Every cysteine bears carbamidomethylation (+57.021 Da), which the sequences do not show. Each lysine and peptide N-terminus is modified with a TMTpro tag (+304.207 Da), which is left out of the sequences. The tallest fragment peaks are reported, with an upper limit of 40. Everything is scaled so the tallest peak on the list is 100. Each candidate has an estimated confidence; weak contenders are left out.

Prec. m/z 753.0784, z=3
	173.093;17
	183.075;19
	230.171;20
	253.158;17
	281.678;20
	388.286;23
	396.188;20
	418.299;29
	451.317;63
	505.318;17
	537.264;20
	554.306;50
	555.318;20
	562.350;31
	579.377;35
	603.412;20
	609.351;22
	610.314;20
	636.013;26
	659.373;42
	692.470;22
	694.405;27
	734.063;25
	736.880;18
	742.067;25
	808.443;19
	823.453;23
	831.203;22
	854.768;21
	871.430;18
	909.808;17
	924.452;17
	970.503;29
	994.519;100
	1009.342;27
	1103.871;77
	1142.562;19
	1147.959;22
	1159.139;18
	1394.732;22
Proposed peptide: FLEEGNLEEAEIQK, 0.90
Formula: C88[13C]14H163N19[15N]4O33; Theoretical neutral mass: 2256.2135 Da; Mass error: -0.0 ppm; Matched intensity: 29%; Bonds covered: 6 of 13; Species: Homo sapiens; Residues the ladder does not order: F1-E3, G5-N6, L7-E11
Annotation:
* 994.519 = b6
* 451.317 = y1
* 579.377 = y2
* 562.350 = y2-NH3
* 694.405 = b3
* 823.453 = b4
* 692.470 = y3
* 281.678 = y2-NH3²⁺

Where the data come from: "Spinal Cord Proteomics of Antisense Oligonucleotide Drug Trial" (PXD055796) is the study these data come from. The sample under study is from Homo sapiens. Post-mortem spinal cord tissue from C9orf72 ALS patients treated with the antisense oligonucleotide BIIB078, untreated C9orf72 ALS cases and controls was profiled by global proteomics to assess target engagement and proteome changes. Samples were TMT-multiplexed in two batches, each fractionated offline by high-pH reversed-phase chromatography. The sample: run type: fraction series; material: spinal cord tissue; extract: high-pH reversed-phase peptide fraction; fraction: 57. Proteolysis: trypsin. MS/MS on Orbitrap Astral, fragmentation by HCD.